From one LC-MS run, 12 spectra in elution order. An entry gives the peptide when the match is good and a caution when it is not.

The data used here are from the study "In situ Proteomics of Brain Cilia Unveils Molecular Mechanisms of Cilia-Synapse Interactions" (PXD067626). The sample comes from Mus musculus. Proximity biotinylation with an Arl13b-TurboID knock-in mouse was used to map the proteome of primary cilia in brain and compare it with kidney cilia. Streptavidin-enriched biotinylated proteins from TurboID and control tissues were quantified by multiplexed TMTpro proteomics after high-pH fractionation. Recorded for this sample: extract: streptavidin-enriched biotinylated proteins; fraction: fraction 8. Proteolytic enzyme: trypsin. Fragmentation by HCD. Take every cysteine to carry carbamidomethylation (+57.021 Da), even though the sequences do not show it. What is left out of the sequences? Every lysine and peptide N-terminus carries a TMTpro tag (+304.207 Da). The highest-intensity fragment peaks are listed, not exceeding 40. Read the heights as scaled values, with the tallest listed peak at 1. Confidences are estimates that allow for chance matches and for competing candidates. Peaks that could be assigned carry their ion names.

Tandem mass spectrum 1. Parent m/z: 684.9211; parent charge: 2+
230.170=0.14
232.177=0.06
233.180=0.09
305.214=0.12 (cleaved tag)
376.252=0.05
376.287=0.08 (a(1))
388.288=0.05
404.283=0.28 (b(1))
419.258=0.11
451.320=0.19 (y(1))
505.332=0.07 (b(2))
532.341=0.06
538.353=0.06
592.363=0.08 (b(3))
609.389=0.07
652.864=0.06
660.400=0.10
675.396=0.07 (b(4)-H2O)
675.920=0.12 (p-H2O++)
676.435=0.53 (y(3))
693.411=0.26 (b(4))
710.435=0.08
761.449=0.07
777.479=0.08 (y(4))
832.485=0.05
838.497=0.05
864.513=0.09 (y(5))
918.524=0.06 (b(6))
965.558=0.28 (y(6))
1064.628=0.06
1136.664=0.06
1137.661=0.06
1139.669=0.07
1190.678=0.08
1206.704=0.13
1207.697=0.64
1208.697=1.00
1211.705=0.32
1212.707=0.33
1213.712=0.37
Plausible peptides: {"VTSTPQK": 0.98}
Matched intensity: 35%

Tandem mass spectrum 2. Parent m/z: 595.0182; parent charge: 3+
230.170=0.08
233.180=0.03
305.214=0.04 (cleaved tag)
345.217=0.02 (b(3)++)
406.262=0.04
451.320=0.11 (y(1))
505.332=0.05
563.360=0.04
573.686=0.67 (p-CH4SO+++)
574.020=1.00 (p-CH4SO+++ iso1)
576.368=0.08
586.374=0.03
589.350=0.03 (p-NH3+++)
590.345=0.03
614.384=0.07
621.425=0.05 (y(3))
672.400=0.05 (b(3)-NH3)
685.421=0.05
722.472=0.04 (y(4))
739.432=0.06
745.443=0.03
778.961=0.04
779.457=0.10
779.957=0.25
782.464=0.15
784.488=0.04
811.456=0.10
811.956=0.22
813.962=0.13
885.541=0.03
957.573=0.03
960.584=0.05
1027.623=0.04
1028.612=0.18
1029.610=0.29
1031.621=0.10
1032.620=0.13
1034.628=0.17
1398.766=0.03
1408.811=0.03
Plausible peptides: {"VREPM[Oxidation]QTGIK": 0.75, "something unlisted": 0.25}

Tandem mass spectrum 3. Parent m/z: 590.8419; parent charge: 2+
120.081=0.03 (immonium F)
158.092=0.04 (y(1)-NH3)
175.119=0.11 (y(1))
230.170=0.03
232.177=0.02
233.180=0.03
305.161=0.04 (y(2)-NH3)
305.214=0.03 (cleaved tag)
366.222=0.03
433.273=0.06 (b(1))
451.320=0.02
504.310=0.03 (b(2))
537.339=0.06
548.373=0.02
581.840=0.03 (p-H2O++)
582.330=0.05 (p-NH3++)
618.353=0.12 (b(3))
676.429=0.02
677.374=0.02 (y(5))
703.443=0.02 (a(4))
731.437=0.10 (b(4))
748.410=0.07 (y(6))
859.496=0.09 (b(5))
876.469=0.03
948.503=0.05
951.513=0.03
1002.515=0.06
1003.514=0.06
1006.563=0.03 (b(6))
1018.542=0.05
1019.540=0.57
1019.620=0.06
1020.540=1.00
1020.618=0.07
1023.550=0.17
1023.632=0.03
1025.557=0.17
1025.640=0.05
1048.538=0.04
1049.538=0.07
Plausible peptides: {"QANIQFR": 0.99}
Matched intensity: 24%; Termini: one end was not made by the enzyme

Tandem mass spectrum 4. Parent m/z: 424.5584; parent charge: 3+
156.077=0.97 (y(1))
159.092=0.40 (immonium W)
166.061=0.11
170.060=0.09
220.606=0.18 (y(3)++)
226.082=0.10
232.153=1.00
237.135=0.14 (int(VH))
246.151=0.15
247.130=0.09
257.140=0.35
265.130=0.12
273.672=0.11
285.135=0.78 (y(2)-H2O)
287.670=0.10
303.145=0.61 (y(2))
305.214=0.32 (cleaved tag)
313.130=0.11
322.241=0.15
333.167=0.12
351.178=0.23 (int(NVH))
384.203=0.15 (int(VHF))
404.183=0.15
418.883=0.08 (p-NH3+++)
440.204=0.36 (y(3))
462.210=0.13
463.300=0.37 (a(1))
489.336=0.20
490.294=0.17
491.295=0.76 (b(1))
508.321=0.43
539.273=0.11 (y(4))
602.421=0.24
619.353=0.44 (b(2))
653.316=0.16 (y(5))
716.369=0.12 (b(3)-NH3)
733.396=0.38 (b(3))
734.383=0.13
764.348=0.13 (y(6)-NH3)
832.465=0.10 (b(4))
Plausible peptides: {"WQNVHFH": 0.99}
Matched intensity: 63%; Termini: one end was not made by the enzyme

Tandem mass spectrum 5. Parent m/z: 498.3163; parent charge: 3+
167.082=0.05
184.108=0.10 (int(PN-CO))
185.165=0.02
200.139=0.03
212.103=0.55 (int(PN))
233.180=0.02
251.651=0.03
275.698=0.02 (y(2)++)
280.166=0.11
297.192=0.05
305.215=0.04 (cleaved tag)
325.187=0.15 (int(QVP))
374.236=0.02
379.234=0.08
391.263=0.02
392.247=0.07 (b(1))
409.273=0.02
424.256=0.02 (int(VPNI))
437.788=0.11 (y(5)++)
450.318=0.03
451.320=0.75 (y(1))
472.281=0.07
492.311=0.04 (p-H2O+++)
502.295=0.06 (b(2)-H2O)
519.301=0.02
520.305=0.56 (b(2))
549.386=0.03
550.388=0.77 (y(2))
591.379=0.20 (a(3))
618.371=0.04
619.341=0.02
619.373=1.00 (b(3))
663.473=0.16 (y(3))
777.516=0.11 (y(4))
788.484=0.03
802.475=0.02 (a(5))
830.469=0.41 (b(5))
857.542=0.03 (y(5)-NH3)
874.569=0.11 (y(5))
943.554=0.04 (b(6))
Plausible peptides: {"SQVPNIVK": 0.99}
Matched intensity: 88%; Termini: one end was not made by the enzyme

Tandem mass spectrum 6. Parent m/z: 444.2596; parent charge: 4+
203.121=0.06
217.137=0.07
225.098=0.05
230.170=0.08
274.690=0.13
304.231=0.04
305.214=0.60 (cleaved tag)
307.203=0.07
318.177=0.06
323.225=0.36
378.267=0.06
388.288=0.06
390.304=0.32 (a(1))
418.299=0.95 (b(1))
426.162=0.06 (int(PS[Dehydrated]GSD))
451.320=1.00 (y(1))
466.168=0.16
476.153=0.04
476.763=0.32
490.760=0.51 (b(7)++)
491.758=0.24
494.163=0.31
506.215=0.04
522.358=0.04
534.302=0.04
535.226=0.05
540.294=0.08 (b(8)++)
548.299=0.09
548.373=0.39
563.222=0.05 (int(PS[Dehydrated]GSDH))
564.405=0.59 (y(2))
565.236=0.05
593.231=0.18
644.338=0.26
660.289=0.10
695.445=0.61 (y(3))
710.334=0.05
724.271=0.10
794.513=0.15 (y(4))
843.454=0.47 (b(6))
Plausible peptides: {"LPS[Dehydrated]GSDHVMLK": 0.35, "LPSGS[Dehydrated]DHVMLK": 0.30, "LPSGSD[Dehydrated]HVMLK": 0.20}
The peaks do not settle the modification site.

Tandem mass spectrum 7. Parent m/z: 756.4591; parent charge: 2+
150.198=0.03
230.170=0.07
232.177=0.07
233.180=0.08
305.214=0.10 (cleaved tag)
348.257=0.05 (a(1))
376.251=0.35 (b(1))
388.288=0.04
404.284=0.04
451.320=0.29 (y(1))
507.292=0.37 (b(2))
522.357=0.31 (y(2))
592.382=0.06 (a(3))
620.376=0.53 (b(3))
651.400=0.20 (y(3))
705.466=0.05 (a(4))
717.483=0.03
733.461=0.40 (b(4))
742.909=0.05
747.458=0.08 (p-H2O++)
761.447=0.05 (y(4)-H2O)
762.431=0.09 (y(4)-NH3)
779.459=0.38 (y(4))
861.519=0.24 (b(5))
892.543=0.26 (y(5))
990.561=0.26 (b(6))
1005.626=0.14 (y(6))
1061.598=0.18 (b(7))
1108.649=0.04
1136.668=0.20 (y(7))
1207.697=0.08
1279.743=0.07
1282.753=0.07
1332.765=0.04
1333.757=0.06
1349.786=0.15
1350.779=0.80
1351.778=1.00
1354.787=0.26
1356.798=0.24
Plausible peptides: {"AMLIQEAK": 0.99}
Matched intensity: 59%; Termini: one end was not made by the enzyme

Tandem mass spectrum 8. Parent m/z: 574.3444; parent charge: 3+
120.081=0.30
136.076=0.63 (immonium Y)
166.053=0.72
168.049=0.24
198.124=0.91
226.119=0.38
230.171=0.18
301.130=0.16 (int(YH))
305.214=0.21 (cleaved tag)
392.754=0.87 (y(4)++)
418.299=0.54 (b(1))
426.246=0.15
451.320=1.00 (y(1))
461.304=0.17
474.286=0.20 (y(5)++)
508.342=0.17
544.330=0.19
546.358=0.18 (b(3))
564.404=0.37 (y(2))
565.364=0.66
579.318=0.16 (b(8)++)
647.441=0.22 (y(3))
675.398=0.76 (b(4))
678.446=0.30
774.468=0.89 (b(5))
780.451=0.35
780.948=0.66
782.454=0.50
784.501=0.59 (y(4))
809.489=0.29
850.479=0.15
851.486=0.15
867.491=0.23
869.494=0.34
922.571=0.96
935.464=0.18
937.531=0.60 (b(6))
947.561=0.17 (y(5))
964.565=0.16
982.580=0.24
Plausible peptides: {"LGAEVYHT[Dehydrated]LK": 0.90}
Matched intensity: 47%

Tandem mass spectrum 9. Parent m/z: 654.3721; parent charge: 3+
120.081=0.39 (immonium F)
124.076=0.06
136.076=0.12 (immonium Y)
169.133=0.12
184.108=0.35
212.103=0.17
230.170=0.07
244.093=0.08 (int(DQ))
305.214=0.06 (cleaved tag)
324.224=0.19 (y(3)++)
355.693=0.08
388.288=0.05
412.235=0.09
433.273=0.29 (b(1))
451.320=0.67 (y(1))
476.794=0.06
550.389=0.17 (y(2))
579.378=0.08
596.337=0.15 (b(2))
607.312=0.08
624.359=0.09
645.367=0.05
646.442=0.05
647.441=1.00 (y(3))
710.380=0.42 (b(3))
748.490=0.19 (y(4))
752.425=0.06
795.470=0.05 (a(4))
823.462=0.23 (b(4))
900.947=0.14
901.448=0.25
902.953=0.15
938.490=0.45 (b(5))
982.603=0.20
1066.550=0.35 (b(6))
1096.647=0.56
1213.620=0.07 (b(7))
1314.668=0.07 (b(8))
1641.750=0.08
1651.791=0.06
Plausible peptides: {"QYNLDQFTPVK": 0.99}
Matched intensity: 63%; Termini: one end was not made by the enzyme

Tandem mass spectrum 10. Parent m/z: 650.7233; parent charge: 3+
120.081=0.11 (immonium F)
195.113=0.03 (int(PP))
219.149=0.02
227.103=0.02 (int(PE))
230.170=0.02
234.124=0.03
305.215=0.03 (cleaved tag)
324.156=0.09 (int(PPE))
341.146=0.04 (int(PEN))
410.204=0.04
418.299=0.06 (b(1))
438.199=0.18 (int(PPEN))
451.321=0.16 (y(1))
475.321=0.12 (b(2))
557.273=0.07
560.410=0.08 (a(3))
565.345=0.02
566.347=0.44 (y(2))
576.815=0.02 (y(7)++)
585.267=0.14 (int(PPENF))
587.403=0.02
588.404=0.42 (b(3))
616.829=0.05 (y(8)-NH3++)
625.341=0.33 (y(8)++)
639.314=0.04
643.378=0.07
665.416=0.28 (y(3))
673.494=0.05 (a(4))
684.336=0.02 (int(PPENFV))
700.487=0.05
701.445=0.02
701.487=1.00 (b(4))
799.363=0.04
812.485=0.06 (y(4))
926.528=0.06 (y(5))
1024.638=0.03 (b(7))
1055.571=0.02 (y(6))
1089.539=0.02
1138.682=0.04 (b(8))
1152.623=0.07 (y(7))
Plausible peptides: {"LGILPPENFVDK": 0.99}
Matched intensity: 89%; Termini: one end was not made by the enzyme

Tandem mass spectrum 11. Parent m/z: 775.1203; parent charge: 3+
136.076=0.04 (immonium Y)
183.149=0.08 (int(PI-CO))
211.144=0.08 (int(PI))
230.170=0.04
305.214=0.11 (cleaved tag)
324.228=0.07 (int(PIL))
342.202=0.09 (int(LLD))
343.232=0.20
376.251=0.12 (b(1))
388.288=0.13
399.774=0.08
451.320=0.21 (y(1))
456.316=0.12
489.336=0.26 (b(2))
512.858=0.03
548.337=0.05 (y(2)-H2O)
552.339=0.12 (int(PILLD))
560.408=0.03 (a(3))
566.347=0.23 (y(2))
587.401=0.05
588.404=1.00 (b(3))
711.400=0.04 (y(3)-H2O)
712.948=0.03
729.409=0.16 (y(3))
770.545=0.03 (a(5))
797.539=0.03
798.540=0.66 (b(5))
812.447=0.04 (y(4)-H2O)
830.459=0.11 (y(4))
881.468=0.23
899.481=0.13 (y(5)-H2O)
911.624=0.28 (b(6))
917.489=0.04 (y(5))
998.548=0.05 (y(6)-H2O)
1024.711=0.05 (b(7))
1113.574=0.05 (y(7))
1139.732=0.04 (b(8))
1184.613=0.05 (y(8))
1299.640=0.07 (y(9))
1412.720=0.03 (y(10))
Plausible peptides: {"AIVPILLDAN[Ammonia-loss]VSTYDK": 0.75, "something unlisted": 0.25}

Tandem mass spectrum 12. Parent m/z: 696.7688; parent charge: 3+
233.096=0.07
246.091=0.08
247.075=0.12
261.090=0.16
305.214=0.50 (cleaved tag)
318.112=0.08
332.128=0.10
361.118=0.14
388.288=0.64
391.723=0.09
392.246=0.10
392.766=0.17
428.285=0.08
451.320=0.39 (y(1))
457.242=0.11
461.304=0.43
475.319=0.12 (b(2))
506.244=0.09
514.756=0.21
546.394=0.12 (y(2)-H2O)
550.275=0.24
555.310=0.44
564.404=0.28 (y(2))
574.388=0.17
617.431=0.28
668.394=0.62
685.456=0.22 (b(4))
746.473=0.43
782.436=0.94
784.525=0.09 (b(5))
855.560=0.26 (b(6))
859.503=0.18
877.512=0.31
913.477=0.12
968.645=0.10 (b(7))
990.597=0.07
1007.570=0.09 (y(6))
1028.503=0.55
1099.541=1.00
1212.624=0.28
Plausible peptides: {"GIPLVAIIGEQELK": 0.90}
Matched intensity: 21%; Termini: one end was not made by the enzyme